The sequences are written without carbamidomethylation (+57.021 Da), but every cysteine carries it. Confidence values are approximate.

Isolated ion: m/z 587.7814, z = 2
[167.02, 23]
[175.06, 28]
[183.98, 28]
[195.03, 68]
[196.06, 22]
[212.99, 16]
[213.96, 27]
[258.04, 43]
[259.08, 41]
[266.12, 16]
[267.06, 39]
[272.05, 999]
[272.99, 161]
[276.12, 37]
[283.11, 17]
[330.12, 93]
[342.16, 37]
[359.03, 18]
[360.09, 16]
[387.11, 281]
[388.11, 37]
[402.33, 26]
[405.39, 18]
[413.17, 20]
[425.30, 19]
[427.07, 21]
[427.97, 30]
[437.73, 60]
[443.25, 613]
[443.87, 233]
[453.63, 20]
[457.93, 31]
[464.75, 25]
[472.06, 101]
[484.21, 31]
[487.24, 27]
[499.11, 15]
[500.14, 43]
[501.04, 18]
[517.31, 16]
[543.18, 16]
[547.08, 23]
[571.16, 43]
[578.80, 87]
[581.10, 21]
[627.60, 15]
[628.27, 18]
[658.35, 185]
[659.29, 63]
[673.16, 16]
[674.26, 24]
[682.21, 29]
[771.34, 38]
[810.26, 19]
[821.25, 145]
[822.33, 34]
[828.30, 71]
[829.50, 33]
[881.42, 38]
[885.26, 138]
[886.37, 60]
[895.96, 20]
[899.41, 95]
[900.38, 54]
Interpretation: QM[Oxidation]AGISSPDPR
Estimated confidence: 99%
Monoisotopic mass: 1173.5448 Da; Mass error: +2.9 ppm; Explained intensity: 52%; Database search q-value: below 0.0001; Protein match: Ribosome-recycling factor (frr, D6GRA3); Taxon: Filifactor alocis; Neutral mass: 1173.548 Da
Fragment ions: 175.06: y1 | 258.04: b2-H2O | 272.05: y2 | 276.12: b2 | 330.12: b3-NH3 or y6^2 | 387.11: y3 | 388.11: y3 iso1 | 484.21: y4 | 499.11: b5-H2O | 500.14: b5-NH3 | 501.04: b5-NH3 iso1 | 571.16: y5 | 578.80: precursor-H2O^2 | 658.35: y6 | 659.29: y6 iso1 | 674.26: b7-NH3 | 828.30: y8 | 881.42: y9-H2O | 885.26: b9-H2O | 899.41: y9 | 900.38: y9 iso1

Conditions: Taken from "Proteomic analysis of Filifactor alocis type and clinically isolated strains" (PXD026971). In terms of species, the sample is from Filifactor alocis. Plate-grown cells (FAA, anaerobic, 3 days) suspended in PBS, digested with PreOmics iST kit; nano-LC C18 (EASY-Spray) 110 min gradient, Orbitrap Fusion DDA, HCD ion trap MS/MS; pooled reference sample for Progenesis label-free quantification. Conditions of this sample: material: cells; medium: fastidious anaerobe agar; time: 3 days; extract: tryptic digest (PreOmics iST). The proteins had been digested by trypsin. Instrument and fragmentation method: Orbitrap Fusion, HCD. Low-resolution MS/MS; allow 0.5 m/z on fragment masses.